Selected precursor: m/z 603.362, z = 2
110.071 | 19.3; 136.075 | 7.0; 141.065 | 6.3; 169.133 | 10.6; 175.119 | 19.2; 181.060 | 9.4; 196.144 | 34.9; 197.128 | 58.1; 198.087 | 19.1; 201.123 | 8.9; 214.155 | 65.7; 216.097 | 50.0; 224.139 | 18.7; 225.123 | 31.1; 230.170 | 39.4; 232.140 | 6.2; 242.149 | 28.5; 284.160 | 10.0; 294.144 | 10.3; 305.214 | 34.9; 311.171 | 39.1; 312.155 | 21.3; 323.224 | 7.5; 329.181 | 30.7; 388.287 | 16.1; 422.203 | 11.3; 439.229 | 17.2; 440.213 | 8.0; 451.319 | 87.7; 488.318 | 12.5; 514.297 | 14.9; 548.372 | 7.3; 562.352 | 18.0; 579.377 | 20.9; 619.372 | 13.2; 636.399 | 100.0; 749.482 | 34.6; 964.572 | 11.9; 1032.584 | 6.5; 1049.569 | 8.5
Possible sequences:
1. QLSQLGQK(tmtpro), secure, 99%
Mods: a TMTpro tag on K8
Elemental formula: C46[13C]7H93N13[15N]2O16
Intensity explained: 68%
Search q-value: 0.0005
Source protein: Sec1 family domain-containing protein 1 (Scfd1, Q8BRF7)
Residues: 632-639
Species: Mus musculus
Measured neutral mass: 1204.709 Da
Order not fixed by the main ion series: Q1-L2
Assigned peaks:
198.087	internal SQ-H2O
201.123	internal LS
214.155	a2
216.097	internal SQ
224.139	b2-H2O
225.123	b2-NH3
242.149	b2
305.214	whole tag
311.171	b3-H2O
312.155	b3-NH3
329.181	b3
439.229	b4-H2O
440.213	b4-NH3
451.319	y1
562.352	y2-NH3
579.377	y2
619.372	y3-NH3
636.399	y3
749.482	y4
964.572	y6

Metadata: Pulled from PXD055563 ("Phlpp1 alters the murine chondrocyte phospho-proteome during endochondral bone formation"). The sample was taken from Mus musculus. Recorded for this sample: material: chondrocytes; extract: total protein (unenriched); fraction: 12. The protease used was trypsin. The measurements were made on Orbitrap Fusion Lumos.